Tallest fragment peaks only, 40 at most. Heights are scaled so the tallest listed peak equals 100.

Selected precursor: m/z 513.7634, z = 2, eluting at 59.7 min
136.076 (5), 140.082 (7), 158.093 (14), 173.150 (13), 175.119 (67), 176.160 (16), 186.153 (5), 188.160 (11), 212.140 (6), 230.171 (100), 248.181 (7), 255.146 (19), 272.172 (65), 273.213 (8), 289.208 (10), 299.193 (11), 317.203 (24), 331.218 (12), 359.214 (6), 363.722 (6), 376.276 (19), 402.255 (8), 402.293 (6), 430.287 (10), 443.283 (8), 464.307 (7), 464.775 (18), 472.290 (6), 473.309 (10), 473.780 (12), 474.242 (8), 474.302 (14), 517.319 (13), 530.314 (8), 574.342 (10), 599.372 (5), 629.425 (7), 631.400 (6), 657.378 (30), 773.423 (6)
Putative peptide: (+229.16)-SLSGT(+79.97)PR (confident, 99%)
Mods: a TMT 6/10/11-plex tag on the N-terminus and phosphorylation on T5; Molecular formula: C37[13C]4H73N11[15N]O16P; Calculated mass: 1025.5110 Da; Share of listed intensity explained: 62%; Protein's organism: Mus musculus; Neutral mass: 1025.512 Da
Labelled peaks:
158.093,y1-NH3+
175.119,y1+
230.171,intact tag
255.146,y2-NH3+
272.172,y2+
289.208,a1+
317.203,b1+
402.293,a2+
430.287,b2+
464.775,prec-H3PO4++
517.319,b3+
574.342,b4+
657.378,b5-H3PO4+

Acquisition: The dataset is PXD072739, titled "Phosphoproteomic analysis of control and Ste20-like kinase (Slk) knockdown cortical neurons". The biological source of the sample is Mus musculus. Sample conditions: material: cultured cortical neurons; time: 14-15 days in vitro; medium: Basal Medium Eagle with B-27, FBS, glucose, L-glutamine; extract: phosphopeptide enrichment; mixed conditions: control vector (channels 126-128C) and Slk knockdown shRNA (channels 129N-131). Digestion enzyme: trypsin. Instrument and fragmentation method: Q Exactive, HCD.